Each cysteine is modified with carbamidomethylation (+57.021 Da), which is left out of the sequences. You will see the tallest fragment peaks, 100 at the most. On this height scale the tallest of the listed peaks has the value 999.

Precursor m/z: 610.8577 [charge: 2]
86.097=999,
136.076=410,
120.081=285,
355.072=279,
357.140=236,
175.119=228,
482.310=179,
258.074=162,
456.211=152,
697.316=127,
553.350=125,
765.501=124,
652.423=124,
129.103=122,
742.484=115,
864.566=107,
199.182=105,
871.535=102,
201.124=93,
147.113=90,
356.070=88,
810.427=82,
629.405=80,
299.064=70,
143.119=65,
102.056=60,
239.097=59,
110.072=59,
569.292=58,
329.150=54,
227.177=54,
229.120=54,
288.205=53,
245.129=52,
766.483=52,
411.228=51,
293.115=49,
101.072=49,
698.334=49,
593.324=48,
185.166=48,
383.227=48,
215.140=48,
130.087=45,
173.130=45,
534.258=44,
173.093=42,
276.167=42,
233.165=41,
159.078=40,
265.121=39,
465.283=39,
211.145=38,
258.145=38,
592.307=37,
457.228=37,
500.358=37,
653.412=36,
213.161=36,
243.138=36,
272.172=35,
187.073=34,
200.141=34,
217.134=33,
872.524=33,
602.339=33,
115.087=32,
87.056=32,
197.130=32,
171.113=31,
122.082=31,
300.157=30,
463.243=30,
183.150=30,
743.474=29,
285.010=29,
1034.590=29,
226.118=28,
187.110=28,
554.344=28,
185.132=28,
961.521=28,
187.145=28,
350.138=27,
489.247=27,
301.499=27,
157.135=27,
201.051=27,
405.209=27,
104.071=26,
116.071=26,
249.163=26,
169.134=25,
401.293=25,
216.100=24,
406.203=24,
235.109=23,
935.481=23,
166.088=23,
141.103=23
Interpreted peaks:
86.097	L/I immonium
175.119	y1
201.051	b2
258.074	b3
288.205	y2
357.140	b4
456.211	b5
465.283	y4-NH3
482.310	y4
553.350	y5
569.292	b6
602.339	precursor-NH3(2+)
652.423	y6
765.501	y7
864.566	y8
Matches: {"[+27.9949]-GDGVVLVAPPLR": 0.90}
Intensity explained: 36%
Protein: U6 snRNA-associated Sm-like protein LSm3 (LSM3, P62310)
Species: Homo sapiens
Precursor neutral mass: 1219.701 Da

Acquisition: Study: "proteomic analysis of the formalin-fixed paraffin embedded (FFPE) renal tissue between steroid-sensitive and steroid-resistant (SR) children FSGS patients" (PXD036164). The material is from Homo sapiens. Sample conditions: material: kidney biopsy, formalin-fixed paraffin-embedded; clinical group: focal segmental glomerulosclerosis (children). Cleaved with trypsin. Instrument and fragmentation method: Q Exactive HF, HCD.